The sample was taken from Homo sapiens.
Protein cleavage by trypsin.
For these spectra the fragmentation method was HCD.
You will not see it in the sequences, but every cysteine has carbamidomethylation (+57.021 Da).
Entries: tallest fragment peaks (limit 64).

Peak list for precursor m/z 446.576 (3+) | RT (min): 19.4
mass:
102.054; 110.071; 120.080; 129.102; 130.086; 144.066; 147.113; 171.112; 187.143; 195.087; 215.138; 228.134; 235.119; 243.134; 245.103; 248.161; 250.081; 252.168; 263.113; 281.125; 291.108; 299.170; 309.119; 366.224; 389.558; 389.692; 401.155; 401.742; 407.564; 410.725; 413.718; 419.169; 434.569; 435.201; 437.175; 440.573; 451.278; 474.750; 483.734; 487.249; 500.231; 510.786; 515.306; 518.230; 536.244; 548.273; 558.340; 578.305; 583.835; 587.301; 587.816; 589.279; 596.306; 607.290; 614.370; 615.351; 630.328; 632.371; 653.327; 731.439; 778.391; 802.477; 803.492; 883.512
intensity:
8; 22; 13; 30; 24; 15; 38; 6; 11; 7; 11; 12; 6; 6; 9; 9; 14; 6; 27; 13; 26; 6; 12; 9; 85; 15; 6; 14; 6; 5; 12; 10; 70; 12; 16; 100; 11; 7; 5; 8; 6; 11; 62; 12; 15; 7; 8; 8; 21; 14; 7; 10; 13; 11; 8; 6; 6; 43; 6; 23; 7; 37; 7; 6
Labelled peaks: 147.11 is y1 | 248.16 is y2 | 252.17 is y4++ | 632.37 is y5 | 731.44 is y6 | 366.22 is y6++ | 802.48 is y7 | 401.74 is y7++ | 451.28 is y8++ | 515.31 is y10++ | 583.84 is y11++ | 389.56 is y11+++ | 309.12 is b2 | 437.18 is b4 | 536.24 is b5 | 596.31 is b11++ | 129.10 is y1-H2O | 130.09 is y1-NH3 | 615.35 is y5-NH3 | 291.11 is b2-H2O | 419.17 is b4-H2O | 518.23 is b5-H2O | 487.25 is b9-H2O++ | 587.30 is b11-H2O++ | 144.07 is a1 | 281.13 is a2 | 440.57 is precursor-H2O+++ | 171.11 is internal AV | 195.09 is internal HG | 228.13 is internal GAV | 299.17 is internal GAVA | 102.05 is imm. E | 110.07 is imm. H
Call: (ac)-EHGAVAVERVTK
Match probability: 0.99
Other possibilities: none in contention
Modifications: acetylation on the N-terminus
Formula: C57H96N18O19
Bonds covered: 9 of 11
Protein match: NSFL1 cofactor p47 (NSFL1C, Q9UNZ2)
Residues: 128-139
Taxon: Homo sapiens
Precursor neutral mass: 1336.706 Da